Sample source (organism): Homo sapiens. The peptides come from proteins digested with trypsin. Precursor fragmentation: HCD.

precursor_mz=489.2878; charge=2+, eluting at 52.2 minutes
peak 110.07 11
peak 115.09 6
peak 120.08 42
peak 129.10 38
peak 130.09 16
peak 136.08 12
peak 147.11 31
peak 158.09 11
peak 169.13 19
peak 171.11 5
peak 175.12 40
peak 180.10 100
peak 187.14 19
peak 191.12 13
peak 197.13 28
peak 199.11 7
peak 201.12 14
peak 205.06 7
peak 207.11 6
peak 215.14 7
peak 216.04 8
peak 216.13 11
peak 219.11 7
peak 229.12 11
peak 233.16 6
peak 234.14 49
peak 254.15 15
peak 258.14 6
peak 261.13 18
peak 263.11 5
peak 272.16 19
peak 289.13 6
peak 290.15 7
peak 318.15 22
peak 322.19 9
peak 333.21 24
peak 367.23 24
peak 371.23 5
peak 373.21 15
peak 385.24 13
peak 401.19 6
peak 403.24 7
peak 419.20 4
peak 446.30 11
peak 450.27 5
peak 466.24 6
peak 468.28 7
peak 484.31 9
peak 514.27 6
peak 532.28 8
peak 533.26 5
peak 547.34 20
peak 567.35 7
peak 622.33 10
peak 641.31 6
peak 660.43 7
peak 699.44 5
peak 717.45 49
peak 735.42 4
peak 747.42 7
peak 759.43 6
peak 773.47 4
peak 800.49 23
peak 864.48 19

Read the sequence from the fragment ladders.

The precursor, m/z 489.2878 with charge state 2+, has neutral mass 976.561 Da.

y ladder (C-terminus first), start = water + proton (19.018):
y1 147.11: +128.09 = K
y2 234.14: +87.03 = S
y3 333.21: +99.07 = V
y4 446.30: +113.09 = L/I
y5 547.34: +101.04 = T
y6 660.43: +113.09 = L/I
y7 717.45: +57.02 = G
y8 864.48: +147.03 = M(+15.99)
Step from the last y ion to MH+: 113.09 = L/I

b series, read from the N-terminus, starting from a proton (1.007):
b2 261.13: +260.12 = a mass that would fit L/I + M(+15.99), or P + Y
b3 318.15: +57.02 = G
b5 532.28: +214.13 = a mass that would fit L/I + T

Assigned peptide IM(+15.99)GITLVSK, theoretical mass 976.563 Da. Telling L from I takes more than these masses.

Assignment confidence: 99%
Explained peaks: y1-H2O at 129.10; y1-NH3 at 130.09; y1 at 147.11; b2-CH4SO at 197.13; y4-NH3++ at 215.14; y2-H2O at 216.13; y2 at 234.14; b3-CH4SO at 254.15; b2 at 261.13; internal GIT at 272.16; a3 at 290.15; b3 at 318.15; y3 at 333.21; b4-CH4SO at 367.23; internal GITL at 385.24; internal M(+15.99)GIT at 419.20; y4 at 446.30; b5-CH4SO at 468.28; b5-H2O at 514.27; b5 at 532.28; y5 at 547.34; y6 at 660.43; y7-H2O at 699.44; y7 at 717.45; y8-CH4SO at 800.49; y8 at 864.48